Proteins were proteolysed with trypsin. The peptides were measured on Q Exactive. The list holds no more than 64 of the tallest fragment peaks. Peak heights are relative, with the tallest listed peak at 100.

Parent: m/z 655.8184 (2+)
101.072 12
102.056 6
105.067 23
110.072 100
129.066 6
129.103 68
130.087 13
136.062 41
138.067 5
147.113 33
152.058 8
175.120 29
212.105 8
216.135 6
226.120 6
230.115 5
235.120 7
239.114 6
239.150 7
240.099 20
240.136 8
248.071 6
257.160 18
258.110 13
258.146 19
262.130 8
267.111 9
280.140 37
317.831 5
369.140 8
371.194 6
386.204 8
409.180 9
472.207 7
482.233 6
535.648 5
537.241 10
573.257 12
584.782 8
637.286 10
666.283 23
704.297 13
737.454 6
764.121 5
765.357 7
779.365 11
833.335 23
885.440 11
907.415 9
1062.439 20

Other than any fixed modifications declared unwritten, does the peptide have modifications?
No.

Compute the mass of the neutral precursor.
1309.622 Da, from (m/z − 1.00728) × 2.

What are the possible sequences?
AAHEQELQEQK, 99%

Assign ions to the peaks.
101.072: imm Q
102.056: imm E
110.072: imm H
129.103: y1-H2O
130.087: y1-NH3
147.113: y1
257.160: y2-H2O
258.146: y2-NH3
262.130: b3-H2O
280.140: b3
371.194: int. QEL
386.204: y3-H2O
409.180: b4
537.241: b5
584.782: y9²⁺
666.283: b6
779.365: b7

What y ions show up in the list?
y1 and y9.

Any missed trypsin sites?
None were missed.

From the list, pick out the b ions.
b3, b4, b5, b6 and b7.

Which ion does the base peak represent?
m/z 110.072, ion imm H, the immonium ion of histidine.